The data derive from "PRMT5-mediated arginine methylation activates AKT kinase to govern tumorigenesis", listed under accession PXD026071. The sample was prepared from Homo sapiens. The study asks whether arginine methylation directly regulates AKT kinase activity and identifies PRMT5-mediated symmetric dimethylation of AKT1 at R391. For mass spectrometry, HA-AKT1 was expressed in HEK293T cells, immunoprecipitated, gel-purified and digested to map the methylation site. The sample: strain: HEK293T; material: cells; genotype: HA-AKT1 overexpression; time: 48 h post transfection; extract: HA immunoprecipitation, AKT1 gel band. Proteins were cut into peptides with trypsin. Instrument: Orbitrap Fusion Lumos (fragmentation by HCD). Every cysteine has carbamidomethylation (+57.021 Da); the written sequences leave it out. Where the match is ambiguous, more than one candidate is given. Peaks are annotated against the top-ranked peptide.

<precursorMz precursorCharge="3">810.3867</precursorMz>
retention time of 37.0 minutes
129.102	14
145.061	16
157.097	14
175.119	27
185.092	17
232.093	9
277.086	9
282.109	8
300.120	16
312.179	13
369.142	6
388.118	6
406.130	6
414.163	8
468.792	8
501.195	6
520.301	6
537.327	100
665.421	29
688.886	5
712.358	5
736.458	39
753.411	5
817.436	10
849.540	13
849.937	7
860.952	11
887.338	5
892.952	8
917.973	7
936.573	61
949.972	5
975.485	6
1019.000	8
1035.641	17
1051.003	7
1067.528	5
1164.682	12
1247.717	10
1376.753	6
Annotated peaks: 145.061 b2 | 157.097 internal SP-CO | 175.119 y1 | 185.092 internal SP | 232.093 b3 | 277.086 internal EM(ox) | 282.109 internal PSD-H2O | 300.120 internal PSD | 312.179 y2 | 388.118 internal EEM(ox)-H2O | 406.130 internal EEM(ox) | 414.163 internal PSDN | 468.792 y8 2+ | 501.195 internal PSDNS | 520.301 y4-NH3 | 537.327 y4 | 665.421 y5 | 736.458 y6 | 849.540 y7 | 860.952 y16-CH4SO 2+ | 892.952 y16 2+ | 917.973 y17-CH4SO 2+ | 936.573 y8 | 949.972 y17 2+ | 1019.000 y19-CH4SO 2+ | 1035.641 y9 | 1051.003 y19 2+ | 1164.682 y10 | 1247.717 y11-CH4SO
Candidates: {"SGSPSDNSGAEEM(ox)EVSLAKPKHR": "confident"}
Modified residues: oxidation on M13 | Molecular formula: C98H161N31O39S | Precursor mass error: +3.9 ppm | Cleavages seen: 14 of 22 | Species: Homo sapiens | Neutral mass: 2428.138 Da | Order taken from the database: S1-G2, S5-D6, S8-M13, P20-K21